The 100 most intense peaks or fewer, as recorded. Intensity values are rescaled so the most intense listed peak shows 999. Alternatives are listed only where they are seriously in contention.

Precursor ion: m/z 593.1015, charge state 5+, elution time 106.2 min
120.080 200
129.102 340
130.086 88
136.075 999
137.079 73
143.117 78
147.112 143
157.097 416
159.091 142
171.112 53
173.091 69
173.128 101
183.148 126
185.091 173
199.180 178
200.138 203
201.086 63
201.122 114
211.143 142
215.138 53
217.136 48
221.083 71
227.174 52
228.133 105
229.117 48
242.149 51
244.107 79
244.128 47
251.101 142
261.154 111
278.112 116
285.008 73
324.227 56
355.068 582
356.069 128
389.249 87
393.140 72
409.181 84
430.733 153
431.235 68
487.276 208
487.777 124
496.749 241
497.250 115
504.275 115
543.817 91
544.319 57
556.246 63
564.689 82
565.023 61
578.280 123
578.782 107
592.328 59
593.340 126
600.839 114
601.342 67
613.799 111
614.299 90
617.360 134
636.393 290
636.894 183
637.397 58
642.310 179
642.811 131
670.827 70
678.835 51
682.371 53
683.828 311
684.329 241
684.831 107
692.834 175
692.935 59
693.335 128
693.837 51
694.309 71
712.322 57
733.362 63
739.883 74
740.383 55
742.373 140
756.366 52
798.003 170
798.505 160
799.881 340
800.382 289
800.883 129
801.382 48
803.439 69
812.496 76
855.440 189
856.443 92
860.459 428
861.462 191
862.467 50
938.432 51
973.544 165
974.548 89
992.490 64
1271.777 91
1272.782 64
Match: AEAHFSLVHYAGTVDYNIIGWLDKNK - very strong, 99%
Modified residues: none
Elemental formula: C137H201N35O39
Monoisotopic mass: 2960.4821 Da
Matched intensity: 72%
Cleavages seen: 22 of 25
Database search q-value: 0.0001
Protein match: Myosin-4 (Myh4, Q5SX39)
Location: 576-601
Protein's organism: Mus musculus
Observed mass: 2960.471 Da
Assigned peaks: 147.112 (y1 +K), 261.154 (y2 +N), 389.249 (y3 +K), 504.275 (y4 +D), 617.360 (y5 +L), 803.439 (y6 +W), 860.459 (y7 +G), 430.733 (y7++), 973.544 (y8 +I), 487.276 (y8++), 543.817 (y9++ +I), 600.839 (y10++ +N), 682.371 (y11++ +Y), 739.883 (y12++ +D), 201.086 (b2 +AE), 409.181 (b4 +AH), 556.246 (b5 +F), 756.366 (b7 +SL), 855.440 (b8 +V), 992.490 (b9 +H), 496.749 (b9++), 578.280 (b10++ +Y), 613.799 (b11++ +A), 642.310 (b12++ +G), 692.834 (b13++ +T), 742.373 (b14++ +V), 799.881 (b15++ +D), 938.432 (b17++ +YN), 129.102 (y1-H2O), 130.086 (y1-NH3), 683.828 (b13-H2O++), 733.362 (b14-H2O++), 173.091 (a2), 244.128 (a3), 143.117 (internal IG-CO), 171.112 (internal IG), 173.128 (internal SL-CO), 199.180 (internal II-CO), 200.138 (internal NI-CO), 201.122 (internal SL), 227.174 (internal II), 228.133 (internal NI), 229.117 (internal LD), 244.107 (internal GW), 278.112 (internal YN), 393.140 (internal DYN), 120.080 (imm. F), 136.075 (imm. Y), 159.091 (imm. W), 137.079 (imm. Y 13C), 431.235 (y7++ 13C), 487.777 (y8++ 13C), 497.250 (b9++ 13C), 544.319 (y9++ 13C), 578.782 (b10++ 13C), 601.342 (y10++ 13C), 614.299 (b11++ 13C), 642.811 (b12++ 13C), 684.329 (b13-H2O++ 13C), 684.831 (b13-H2O++ 13C2), 693.335 (b13++ 13C), 693.837 (b13++ 13C2), 740.383 (y12++ 13C), 800.382 (b15++ 13C), 800.883 (b15++ 13C2), 801.382 (b15++ 13C3), 856.443 (b8 13C), 861.462 (y7 13C), 862.467 (y7 13C2), 974.548 (y8 13C)

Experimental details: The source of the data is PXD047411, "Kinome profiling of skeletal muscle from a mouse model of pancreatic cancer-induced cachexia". Source organism: Mus musculus. Experimental condition: strain: C57BL/6J; material: quadriceps muscle; extract: multiplexed kinase inhibitor bead enrichment. Proteins were digested with trypsin. Fragment spectra were generated by HCD and measured on Q Exactive HF.